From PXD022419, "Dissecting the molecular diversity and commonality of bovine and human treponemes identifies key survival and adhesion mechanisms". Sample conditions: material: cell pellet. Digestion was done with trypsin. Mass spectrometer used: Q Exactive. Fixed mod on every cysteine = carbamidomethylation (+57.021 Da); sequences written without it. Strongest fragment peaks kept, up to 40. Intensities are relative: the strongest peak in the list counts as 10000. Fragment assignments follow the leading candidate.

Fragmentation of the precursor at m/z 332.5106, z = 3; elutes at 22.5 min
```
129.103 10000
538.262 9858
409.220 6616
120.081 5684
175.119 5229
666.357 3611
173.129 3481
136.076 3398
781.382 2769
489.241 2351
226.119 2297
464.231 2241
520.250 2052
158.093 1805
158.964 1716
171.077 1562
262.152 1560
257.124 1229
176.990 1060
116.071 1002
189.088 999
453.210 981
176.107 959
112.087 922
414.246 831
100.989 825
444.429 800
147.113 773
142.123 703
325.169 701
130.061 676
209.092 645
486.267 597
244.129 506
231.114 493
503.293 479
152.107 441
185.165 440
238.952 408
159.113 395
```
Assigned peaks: 112.09 [imm(R-NH3)], 120.08 [imm(F)], 158.09 [y1-NH3], 175.12 [y1], 244.13 [internal DK], 262.15 [y2], 325.17 [y5-NH3++], 409.22 [y3], 520.25 [y4-H2O], 538.26 [y4], 666.36 [y5], 781.38 [y6]
Shortlist:
- LTDKEFSR [99%]
Modifications: none; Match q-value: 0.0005; Protein: Nuclease SbcCD subunit C (sbcC, A0AAE6M7S3); Neutral mass: 994.510 Da; Order not fixed by the main ion series: L1-T2